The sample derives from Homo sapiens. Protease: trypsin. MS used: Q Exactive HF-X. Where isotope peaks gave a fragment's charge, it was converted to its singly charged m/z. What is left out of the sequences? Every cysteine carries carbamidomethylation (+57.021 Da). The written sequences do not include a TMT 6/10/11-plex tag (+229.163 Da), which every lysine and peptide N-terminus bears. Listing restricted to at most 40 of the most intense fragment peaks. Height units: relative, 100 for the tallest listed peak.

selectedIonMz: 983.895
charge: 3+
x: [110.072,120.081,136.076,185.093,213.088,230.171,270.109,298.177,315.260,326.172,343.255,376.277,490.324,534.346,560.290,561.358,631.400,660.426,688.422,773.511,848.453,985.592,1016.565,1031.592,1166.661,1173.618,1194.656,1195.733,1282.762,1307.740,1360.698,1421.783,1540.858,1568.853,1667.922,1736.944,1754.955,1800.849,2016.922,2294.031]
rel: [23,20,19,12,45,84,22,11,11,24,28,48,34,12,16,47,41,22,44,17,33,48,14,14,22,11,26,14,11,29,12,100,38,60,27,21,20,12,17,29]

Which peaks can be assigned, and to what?
120.081,F immonium
136.076,Y immonium
185.093,internal SP
213.088,internal PD
230.171,tag ion
298.177,internal SPL
326.172,internal LPD
376.277,y1
560.290,b3
561.358,y3
660.426,y4
773.511,y5
985.592,y7
1031.592,b5
1166.661,a6
1194.656,b6
1195.733,y9
1282.762,y10
1307.740,b7
1421.783,b8
1540.858,a9
1568.853,b9
1667.922,b10
1736.944,b11-H2O
1754.955,b11

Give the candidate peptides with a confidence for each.
NTDKNYLNFVSPLPDIVGQK
Confidence: near certain

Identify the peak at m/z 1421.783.
Peak at m/z 1421.783, assigned b8: the first 8 residues (NTDKNYLN), charge 1+.

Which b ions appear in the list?
b3, b5, b6, b7, b8, b9, b10 and b11.

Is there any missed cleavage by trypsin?
1 missed, following K4.